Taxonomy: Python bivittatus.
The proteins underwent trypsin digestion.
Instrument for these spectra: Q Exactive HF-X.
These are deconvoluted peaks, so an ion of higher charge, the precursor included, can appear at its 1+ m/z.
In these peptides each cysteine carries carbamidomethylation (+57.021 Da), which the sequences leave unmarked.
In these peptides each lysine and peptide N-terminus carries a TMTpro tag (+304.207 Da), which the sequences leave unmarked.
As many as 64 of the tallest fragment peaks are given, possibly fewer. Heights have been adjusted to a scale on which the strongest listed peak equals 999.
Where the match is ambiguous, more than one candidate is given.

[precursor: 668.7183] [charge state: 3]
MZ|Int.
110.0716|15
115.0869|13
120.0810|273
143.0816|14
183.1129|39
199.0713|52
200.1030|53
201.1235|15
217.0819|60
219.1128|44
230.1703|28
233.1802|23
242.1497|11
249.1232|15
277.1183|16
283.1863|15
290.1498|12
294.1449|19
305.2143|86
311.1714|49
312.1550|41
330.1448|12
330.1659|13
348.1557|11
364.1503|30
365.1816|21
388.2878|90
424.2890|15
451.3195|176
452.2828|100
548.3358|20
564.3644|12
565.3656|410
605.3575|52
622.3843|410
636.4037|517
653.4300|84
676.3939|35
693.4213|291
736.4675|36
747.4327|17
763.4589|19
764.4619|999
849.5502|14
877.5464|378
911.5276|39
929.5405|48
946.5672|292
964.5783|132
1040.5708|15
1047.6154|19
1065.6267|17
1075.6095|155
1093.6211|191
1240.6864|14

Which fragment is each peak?
451.3195 [y1] | 283.1863 [y2^2] | 622.3843 [y3] | 693.4213 [y4] | 911.5276 [y6] | 1040.5708 [y7] | 452.2828 [b1] | 565.3656 [b2] | 636.4037 [b3] | 764.4619 [b4] | 877.5464 [b5] | 964.5783 [b6] | 1093.6211 [b7] | 1240.6864 [b8] | 548.3358 [y2-NH3] | 605.3575 [y3-NH3] | 676.3939 [y4-NH3] | 747.4327 [b4-NH3] | 946.5672 [b6-H2O] | 1075.6095 [b7-H2O] | 424.2890 [a1] | 736.4675 [a4] | 849.5502 [a5] | 1065.6267 [a7] | 115.0869 [AA-CO internal] | 143.0816 [AA internal] | 183.1129 [LS-H2O internal] | 199.0713 [SE-H2O internal] | 200.1030 [AQ internal] | 201.1235 [LS internal] | 217.0819 [SE internal] | 219.1128 [FA internal] | 242.1497 [QL internal] | 249.1232 [EF-CO internal] | 277.1183 [EF internal] | 290.1498 [FAA internal] | 312.1550 [LSE-H2O internal] | 330.1448 [EFA-H2O internal] | 330.1659 [LSE internal] | 348.1557 [EFA internal] | 364.1503 [SEF internal] | 120.0810 [imm F] | 305.2143 [tag ion]

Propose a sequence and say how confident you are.
FLAQLSEFAAGNK, probability 0.99